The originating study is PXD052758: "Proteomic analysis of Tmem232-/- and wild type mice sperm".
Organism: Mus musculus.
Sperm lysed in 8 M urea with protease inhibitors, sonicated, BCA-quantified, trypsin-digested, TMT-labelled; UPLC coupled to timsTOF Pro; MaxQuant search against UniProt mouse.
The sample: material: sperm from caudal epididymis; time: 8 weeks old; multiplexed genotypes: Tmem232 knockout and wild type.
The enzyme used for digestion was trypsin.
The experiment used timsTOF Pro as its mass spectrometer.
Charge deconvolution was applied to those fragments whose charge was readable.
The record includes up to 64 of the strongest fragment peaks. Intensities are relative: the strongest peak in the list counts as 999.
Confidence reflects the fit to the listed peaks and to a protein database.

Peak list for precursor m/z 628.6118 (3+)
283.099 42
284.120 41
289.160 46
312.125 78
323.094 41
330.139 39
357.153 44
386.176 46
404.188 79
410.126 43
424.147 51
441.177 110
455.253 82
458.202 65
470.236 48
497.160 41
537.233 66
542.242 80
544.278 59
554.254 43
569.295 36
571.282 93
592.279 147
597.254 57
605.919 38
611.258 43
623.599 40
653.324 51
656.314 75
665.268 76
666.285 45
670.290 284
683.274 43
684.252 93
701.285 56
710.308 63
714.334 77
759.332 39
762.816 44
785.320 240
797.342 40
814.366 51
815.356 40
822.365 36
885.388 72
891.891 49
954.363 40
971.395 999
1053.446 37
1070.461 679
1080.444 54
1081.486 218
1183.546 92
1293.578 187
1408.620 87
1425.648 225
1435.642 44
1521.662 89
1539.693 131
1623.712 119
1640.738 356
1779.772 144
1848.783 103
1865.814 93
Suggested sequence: NETNNQIVWDEHDNR
Match confidence: near certain, 99%
Modified residues: none; Calculated monoisotopic mass: 1882.8194 Da; Share of listed intensity explained: 69%; Cleavages seen: 12 of 14; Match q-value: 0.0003; Source protein: Tektin-2 (Tekt2, Q922G7); Residues: 47-61; Neutral mass: 1882.814 Da; Order not fixed by the main ion series: E11-H12, N14-R15
Peak labels:
- 289.160: y2 +NR
- 404.188: y3 +D
- 670.290: y5 +EH
- 785.320: y6 +D
- 971.395: y7 +W
- 1070.461: y8 +V
- 1183.546: y9 +I
- 592.279: y9++
- 656.314: y10++ +Q
- 1425.648: y11 +N
- 1539.693: y12 +N
- 1640.738: y13 +T
- 885.388: y14++ +E
- 701.285: b6
- 814.366: b7 +I
- 386.176: y3-H2O
- 954.363: y7-NH3
- 1053.446: y8-NH3
- 1293.578: y10-H2O
- 1408.620: y11-NH3
- 1521.662: y12-H2O
- 1623.712: y13-NH3
- 441.177: b4-H2O
- 683.274: b6-H2O
- 684.252: b6-NH3
- 797.342: b7-NH3
- 330.139: int TNN
- 357.153: int NNQ
- 458.202: int TNNQ
- 470.236: int NNQI
- 497.160: int DEHD